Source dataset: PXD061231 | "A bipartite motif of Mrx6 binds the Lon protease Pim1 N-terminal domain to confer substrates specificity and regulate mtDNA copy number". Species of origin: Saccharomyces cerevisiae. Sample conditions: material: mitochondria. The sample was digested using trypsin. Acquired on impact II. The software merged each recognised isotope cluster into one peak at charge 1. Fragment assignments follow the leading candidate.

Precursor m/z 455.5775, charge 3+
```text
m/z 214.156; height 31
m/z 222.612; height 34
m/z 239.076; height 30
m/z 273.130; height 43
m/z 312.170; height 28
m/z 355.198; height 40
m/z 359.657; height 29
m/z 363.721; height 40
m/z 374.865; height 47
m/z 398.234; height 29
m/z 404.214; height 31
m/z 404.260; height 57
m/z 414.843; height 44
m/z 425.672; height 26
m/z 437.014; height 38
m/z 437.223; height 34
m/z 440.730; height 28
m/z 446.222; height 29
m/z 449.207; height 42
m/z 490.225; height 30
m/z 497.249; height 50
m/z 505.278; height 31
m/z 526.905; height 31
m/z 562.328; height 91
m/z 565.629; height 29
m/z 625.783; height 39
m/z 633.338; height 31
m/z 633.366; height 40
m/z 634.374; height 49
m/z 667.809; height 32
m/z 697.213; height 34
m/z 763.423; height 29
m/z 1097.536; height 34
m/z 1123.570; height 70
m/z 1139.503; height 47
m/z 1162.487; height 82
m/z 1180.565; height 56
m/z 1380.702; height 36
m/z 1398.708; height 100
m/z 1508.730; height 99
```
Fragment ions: 404.260 = y3, 562.328 = y5, 633.366 = y6, 1123.570 = y10, 214.156 = a2
ID: QLPTYEAASTRK [probable]
Modifications: none
Mass error: +0.8 ppm
Bonds covered: 4 of 11
Residues the ladder does not order: Q1-L2, P3-E6, A8-S9, T10-K12